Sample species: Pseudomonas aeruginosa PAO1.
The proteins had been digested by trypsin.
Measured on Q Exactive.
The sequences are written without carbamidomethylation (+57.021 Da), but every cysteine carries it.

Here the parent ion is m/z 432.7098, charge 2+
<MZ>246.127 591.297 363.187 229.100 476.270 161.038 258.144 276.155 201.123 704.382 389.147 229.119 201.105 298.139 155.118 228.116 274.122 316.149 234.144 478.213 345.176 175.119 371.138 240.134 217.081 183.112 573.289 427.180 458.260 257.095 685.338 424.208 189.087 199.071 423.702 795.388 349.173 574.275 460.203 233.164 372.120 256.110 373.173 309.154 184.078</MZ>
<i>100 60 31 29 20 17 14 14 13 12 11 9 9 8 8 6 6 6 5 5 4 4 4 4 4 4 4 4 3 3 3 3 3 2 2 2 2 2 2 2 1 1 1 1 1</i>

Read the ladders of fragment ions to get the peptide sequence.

The uncharged mass of the precursor at m/z 432.7098 (2+) is 863.405 Da.

y series (read from the C-terminus; start 19.018, water plus a proton):
y2 276.155: +257.137 = a gap, perhaps E + K, or R + T
y3 363.187: +87.032 = S
y4 476.270: +113.083 = L/I
y5 591.297: +115.027 = D
y6 704.382: +113.085 = L/I
From the final y ion to the full peptide (MH+): 160.03 = C(+57.02)

In the b series, reading runs from the N-terminus and begins at a proton (1.007):
b2 274.122: +273.115 = a gap, perhaps C(+57.02) + L/I, or S + W
b3 389.147: +115.025 = D

The steps fix CLDLS<gap 257.137>, where a mass stands for residues that they leave open. Any L could be I.

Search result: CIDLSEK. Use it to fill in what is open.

257.137 = EK (calculated 257.138)
The peptide's calculated mass is 863.406 Da.

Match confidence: 0.99
Annotation:
276.155	y2
363.187	y3
476.270	y4
591.297	y5
704.382	y6
274.122	b2
389.147	b3
258.144	y2-H2O
345.176	y3-H2O
458.260	y4-H2O
573.289	y5-H2O
574.275	y5-NH3
256.110	b2-H2O
371.138	b3-H2O
246.127	a2
423.702	precursor-H2O++
183.112	LS-H2O internal
189.087	SE-CO internal
199.071	SE-H2O internal
201.123	LS internal
217.081	SE internal
229.119	ID internal
298.139	DLS-H2O internal
316.149	DLS internal